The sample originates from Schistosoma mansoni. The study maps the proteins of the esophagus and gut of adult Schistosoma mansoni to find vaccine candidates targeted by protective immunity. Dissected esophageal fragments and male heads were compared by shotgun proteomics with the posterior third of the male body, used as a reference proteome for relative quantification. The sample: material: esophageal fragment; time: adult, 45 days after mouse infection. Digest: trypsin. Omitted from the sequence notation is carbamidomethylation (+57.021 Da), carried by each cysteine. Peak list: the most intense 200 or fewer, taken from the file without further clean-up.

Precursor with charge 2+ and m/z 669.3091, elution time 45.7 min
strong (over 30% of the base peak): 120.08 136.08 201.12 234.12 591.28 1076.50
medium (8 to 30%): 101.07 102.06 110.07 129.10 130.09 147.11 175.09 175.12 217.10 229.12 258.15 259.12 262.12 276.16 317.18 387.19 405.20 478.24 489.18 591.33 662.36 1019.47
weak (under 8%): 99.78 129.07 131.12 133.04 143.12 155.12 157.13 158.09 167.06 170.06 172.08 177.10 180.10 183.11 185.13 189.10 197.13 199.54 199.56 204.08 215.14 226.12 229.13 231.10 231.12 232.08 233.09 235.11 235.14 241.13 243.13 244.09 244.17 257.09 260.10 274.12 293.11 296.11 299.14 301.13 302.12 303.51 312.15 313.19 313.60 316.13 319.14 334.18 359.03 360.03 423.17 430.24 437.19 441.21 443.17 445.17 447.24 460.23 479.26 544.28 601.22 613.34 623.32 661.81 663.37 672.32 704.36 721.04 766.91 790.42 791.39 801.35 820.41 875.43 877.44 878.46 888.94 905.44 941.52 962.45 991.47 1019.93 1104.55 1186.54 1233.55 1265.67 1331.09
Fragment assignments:
147.11,y(1)
276.16,y(2)
405.20,y(3)
591.28,y(4)
704.36,y(5)
791.39,y(6)
905.44,y(7)
962.45,y(8)
1019.47,y(9)
1076.50,y(10)
262.12,b(2)
319.14,b(3)
129.10,y(1)-H2O
130.09,y(1)-NH3
258.15,y(2)-H2O
387.19,y(3)-H2O
301.13,b(3)-H2O
302.12,b(3)-NH3
234.12,a(2)
183.11,internal SL-H2O
201.12,internal SL
316.13,internal WE
445.17,internal WEE
102.06,imm(E)
120.08,imm(F)
Likeliest peptide: NFGGGNSLWEEK, near certain
Molecular formula: C59H84N16O20; Calculated mass: 1336.6048 Da; Bond coverage: 10 of 11; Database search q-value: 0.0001; Protein's organism: Schistosoma mansoni; Neutral mass: 1336.604 Da; Order taken from the database: N1-F2
Probable second peptide in the scan: DLEDTRLQNEQAIATMR [z=3] - y(1) 175.12, b(2) 229.12, y(4) 478.24, y(5) 591.33, y(6) 662.36, y(7) 790.42